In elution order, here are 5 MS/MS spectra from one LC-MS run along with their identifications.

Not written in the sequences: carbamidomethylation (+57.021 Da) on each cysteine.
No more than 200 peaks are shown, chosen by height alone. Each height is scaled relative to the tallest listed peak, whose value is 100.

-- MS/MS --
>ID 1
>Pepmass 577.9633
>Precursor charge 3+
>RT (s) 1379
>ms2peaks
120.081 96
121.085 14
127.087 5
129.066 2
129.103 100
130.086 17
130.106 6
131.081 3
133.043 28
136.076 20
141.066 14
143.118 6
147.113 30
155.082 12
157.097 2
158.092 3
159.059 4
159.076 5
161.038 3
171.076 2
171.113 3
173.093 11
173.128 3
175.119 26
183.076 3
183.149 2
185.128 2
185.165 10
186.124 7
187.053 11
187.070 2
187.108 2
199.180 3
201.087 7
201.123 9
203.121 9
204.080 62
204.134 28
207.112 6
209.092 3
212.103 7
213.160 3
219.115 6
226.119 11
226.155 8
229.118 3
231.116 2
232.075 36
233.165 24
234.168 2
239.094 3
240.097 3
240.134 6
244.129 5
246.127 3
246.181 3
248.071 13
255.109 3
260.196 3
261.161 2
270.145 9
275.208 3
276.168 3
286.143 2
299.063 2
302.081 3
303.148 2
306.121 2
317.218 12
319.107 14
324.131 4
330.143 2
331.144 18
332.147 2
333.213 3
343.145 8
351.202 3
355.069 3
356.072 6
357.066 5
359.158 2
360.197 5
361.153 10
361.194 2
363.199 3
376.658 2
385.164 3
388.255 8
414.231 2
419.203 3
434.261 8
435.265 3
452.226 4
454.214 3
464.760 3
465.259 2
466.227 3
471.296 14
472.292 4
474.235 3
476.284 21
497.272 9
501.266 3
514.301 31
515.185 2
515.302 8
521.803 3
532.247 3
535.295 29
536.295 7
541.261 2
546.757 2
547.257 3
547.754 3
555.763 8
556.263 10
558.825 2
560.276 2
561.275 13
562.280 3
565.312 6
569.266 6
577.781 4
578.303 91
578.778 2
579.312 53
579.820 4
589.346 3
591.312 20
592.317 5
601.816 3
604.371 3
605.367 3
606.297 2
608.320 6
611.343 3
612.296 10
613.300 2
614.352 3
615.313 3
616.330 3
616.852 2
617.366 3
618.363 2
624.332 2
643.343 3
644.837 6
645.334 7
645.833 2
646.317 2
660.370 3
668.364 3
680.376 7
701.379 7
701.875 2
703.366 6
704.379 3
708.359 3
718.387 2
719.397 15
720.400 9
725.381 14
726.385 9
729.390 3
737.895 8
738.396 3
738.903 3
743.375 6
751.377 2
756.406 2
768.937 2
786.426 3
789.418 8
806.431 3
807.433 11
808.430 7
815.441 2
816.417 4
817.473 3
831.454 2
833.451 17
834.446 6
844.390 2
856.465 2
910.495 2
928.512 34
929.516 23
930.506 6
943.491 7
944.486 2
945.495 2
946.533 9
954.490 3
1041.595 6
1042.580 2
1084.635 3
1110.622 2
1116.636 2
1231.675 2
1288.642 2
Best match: CAVLSCLPKEEQIGK
P(correct): 99%
Not ruled out: none found
Modifications: only the fixed ones; Calculated monoisotopic mass: 1730.8695 Da; Bonds covered: 11 of 14; Residues whose order the peaks leave open: S5-C6, E10-Q12
Ions assigned:
| m/z | ion |
|---|---|
| 129.103 | y1-H2O |
| 204.080 | a2 |
| 232.075 | b2 |
| 928.512 | y8 |
| 147.113 | y1 |
| 204.134 | y2 |
| 133.043 | a1 |
| 929.516 | y8 13C |
| 331.144 | b3 |
| 130.086 | y1-NH3 |
| 725.381 | int. PKEEQI |
| 317.218 | y3 |
| 612.296 | int. PKEEQ |
| 361.153 | int. LSC |
| 726.385 | int. PKEEQI 13C |
| 343.145 | int. LSC-H2O |
| 645.334 | y11++ 13C |
| 701.379 | y12++ |
| 186.124 | y2-H2O |
| 703.366 | y6 |
| 1041.595 | y9 |
| 644.837 | y11++ |
| 130.106 | y1-H2O 13C |
| 474.235 | int. LSCL |
| 786.426 | y14++ |
| 464.760 | y8++ |
| 701.875 | y12++ 13C |
| 465.259 | y8++ 13C |
| 613.300 | int. PKEEQ 13C |
| 910.495 | y8-H2O |
| 332.147 | b3 13C |
| 303.148 | a3 |
| 831.454 | y7 |
| 187.108 | y2-NH3 |
| 645.833 | y11++ 13C2 |

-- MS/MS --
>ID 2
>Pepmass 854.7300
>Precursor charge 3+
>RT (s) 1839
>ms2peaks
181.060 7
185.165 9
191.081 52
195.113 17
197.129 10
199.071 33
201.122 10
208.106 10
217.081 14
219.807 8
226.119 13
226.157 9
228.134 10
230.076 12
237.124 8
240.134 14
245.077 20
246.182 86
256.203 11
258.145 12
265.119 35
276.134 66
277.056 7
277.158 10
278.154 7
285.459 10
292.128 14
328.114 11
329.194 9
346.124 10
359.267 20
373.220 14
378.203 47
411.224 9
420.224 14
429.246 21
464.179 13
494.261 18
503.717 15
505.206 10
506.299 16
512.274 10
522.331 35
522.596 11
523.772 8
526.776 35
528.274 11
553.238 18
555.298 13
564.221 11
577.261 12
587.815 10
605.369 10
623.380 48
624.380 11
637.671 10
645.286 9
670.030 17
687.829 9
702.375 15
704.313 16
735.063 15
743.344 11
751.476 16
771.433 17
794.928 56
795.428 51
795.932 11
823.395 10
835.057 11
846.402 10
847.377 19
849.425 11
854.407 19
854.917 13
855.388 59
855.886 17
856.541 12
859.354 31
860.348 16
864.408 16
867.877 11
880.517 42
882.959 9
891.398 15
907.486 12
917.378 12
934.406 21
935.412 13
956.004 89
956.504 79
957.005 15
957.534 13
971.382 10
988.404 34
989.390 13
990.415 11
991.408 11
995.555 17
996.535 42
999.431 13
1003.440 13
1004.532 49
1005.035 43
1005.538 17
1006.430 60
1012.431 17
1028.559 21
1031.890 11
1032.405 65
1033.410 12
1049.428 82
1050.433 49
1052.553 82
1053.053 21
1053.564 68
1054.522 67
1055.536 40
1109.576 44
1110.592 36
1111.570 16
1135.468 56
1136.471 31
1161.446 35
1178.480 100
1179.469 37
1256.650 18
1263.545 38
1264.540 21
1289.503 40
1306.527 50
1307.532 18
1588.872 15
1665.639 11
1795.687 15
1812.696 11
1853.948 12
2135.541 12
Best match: (carb)-FQNDRTEDEQFNDEKTYLVK
P(correct): 99%
Not ruled out: none found
Modifications: carbamylation on the N-terminus; Calculated monoisotopic mass: 2561.1670 Da; Bonds covered: 14 of 19; Residues whose order the peaks leave open: Q2-R5, T6-E7, V19-K20
Ions assigned:
| m/z | ion |
|---|---|
| 1178.480 | b9 |
| 246.182 | y2 |
| 1049.428 | b8 |
| 1032.405 | b8-NH3 |
| 191.081 | b1 |
| 1306.527 | b10 |
| 1050.433 | b8 13C |
| 623.380 | y5 |
| 378.203 | int. TYL |
| 1109.576 | y9 |
| 880.517 | y7 |
| 1289.503 | b10-NH3 |
| 522.331 | y4 |
| 1161.446 | b9-NH3 |
| 934.406 | b7 |
| 359.267 | y3 |
| 1256.650 | y10 |
| 1307.532 | b10 13C |
| 1012.431 | b16-NH3++ |
| 995.555 | y8 |
| 506.299 | int. KTYL |
| 704.313 | b5 |
| 751.476 | y6 |
| 935.412 | b7 13C |
| 555.298 | y9++ |
| 917.378 | b7-NH3 |
| 1033.410 | b8-NH3 13C |
| 624.380 | y5 13C |
| 1665.639 | b13-NH3 |
| 328.114 | int. TED-H2O |
| 605.369 | y5-H2O |
| 346.124 | int. TED |
| 505.206 | int. QFND |

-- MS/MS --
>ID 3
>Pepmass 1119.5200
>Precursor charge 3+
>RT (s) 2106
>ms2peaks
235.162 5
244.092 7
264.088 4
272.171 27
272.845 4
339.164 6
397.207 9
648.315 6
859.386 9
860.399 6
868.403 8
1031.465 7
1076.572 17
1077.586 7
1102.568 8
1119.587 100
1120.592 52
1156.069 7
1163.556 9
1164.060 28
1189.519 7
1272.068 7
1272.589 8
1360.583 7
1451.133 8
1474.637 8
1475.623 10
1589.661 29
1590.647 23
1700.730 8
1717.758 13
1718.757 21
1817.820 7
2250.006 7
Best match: VQVQDNEGCPVEALVKDNGNGTYSCSYVPR as its M+1 isotope
P(correct): 90%
Not ruled out: none found
Modifications: only the fixed ones; Calculated monoisotopic mass: 3354.5245 Da; Bonds covered: 11 of 29; Residues whose order the peaks leave open: V1-Q4, D5-E7, G8-C9, P10-V15, G19-N20, G21-T22, S24-V28, P29-R30
Ions assigned:
| m/z | ion |
|---|---|
| 1589.661 | y14 |
| 1164.060 | y21++ 13C |
| 272.171 | y2 |
| 1718.757 | y15 13C |
| 1717.758 | y15 |
| 397.207 | int. PVEA |
| 1163.556 | y21++ |
| 859.386 | y15++ |
| 1451.133 | y26++ |
| 1474.637 | y13 |
| 1700.730 | y15-NH3 |
| 868.403 | y7 |
| 1031.465 | y8 |
| 1189.519 | y10 |
| 1360.583 | y12 |
| 1272.068 | y23++ |
| 244.092 | int. QD |

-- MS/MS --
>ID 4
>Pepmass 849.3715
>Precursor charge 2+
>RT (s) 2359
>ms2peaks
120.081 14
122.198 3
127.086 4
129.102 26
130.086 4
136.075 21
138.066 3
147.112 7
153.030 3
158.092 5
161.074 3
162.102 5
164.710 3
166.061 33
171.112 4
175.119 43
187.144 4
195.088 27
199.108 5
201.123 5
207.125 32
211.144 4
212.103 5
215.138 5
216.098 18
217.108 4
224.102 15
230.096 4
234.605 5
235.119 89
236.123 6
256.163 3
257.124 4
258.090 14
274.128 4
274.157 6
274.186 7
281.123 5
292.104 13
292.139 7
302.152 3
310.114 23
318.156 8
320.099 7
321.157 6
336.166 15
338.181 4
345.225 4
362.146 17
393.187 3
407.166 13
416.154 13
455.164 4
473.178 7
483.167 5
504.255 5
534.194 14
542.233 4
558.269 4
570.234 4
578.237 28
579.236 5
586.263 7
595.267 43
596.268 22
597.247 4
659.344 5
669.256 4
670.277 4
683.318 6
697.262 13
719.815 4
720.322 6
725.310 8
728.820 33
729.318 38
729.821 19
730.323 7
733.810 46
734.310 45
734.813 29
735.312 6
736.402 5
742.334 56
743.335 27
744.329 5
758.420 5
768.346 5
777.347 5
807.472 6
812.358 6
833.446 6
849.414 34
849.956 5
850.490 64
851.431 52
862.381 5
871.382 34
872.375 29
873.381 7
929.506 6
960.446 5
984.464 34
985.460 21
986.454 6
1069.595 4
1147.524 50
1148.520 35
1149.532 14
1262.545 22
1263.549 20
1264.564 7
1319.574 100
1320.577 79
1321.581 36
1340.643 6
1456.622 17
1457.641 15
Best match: (carb)-TPHGDYIEFPCYR
P(correct): 99%
Not ruled out: none found
Modifications: carbamylation on the N-terminus; Calculated monoisotopic mass: 1696.7304 Da; Bonds covered: 11 of 12; Residues whose order the peaks leave open: P10-C11
Ions assigned:
| m/z | ion |
|---|---|
| 1319.574 | y10 |
| 235.119 | int. PH |
| 1320.577 | y10 13C |
| 742.334 | y5 |
| 1147.524 | y8 |
| 175.119 | y1 |
| 595.267 | y4 |
| 729.318 | y11++ 13C |
| 1321.581 | y10 13C2 |
| 1148.520 | y8 13C |
| 984.464 | y7 |
| 871.382 | y6 |
| 728.820 | y11++ |
| 207.125 | int. PH-CO |
| 578.237 | y4-NH3 |
| 195.088 | int. HG |
| 743.335 | y5 13C |
| 310.114 | int. HGD |
| 596.268 | y4 13C |
| 1262.545 | y9 |
| 136.075 | immonium Y |
| 985.460 | y7 13C |
| 1263.549 | y9 13C |
| 729.821 | y11++ 13C2 |
| 1456.622 | y11 |
| 224.102 | b2-H2O |
| 120.081 | immonium F |
| 258.090 | int. PC |
| 1149.532 | y8 13C2 |
| 407.166 | int. PHGD |
| 725.310 | y5-NH3 |
| 292.139 | int. PHG |
| 730.323 | y11++ 13C3 |
| 1264.564 | y9 13C2 |
| 473.178 | int. HGDY |
| 683.318 | int. PHGDYI |
| 720.322 | y11-H2O++ 13C |
| 321.157 | y2-NH3 |
| 236.123 | int. PH 13C |
| 158.092 | y1-NH3 |
| 777.347 | y12++ |
| 768.346 | y12-H2O++ |
| 579.236 | y4-NH3 13C |
| 230.096 | int. PC-CO |
| 338.181 | y2 |
| 570.234 | int. PHGDY |
| 719.815 | y11-H2O++ |

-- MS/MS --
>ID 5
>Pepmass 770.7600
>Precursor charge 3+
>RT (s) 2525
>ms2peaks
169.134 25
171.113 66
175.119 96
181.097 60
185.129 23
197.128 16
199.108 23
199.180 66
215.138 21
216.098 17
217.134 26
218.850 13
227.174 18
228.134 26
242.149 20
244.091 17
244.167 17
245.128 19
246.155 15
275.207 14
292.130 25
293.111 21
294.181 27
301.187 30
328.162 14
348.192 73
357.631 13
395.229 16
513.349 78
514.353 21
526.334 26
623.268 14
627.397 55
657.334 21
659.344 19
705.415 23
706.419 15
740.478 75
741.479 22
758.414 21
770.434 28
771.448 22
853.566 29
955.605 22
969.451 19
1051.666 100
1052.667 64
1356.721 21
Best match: FPTLTNINENNPTLLNPIKR as its M+1 isotope
P(correct): 90%
Not ruled out: none found
Modifications: none; Calculated monoisotopic mass: 2308.2539 Da; Bonds covered: 7 of 19; Residues whose order the peaks leave open: F1-P2, T3-N11, P12-T13, P17-K19
Ions assigned:
| m/z | ion |
|---|---|
| 1051.666 | y9 |
| 175.119 | y1 |
| 513.349 | y4 |
| 740.478 | y6 |
| 171.113 | int. PT-CO |
| 199.180 | int. LL-CO |
| 1052.667 | y9 13C |
| 181.097 | int. PT-H2O |
| 627.397 | y5 |
| 853.566 | y7 |
| 526.334 | y9++ |
| 217.134 | a2 |
| 228.134 | int. NI |
| 199.108 | int. PT |
| 741.479 | y6 13C |
| 514.353 | y4 13C |
| 657.334 | b6-NH3 |
| 215.138 | int. TL |
| 245.128 | b2 |
| 227.174 | int. LL |
| 244.091 | int. NE |
| 216.098 | int. TN |
| 197.128 | int. TL-H2O |
| 328.162 | b3-H2O |

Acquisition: The sample was obtained from Homo sapiens. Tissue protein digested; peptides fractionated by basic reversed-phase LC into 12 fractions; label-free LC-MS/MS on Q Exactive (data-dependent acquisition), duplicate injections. The sample: material: lung tissue; clinical group: lung squamous cell carcinoma tumor; method: label-free LC-MS/MS, Q Exactive, basic reversed-phase fractionation; fraction: bRPLC fraction 03. Digestion: trypsin. Fragmentation type: HCD.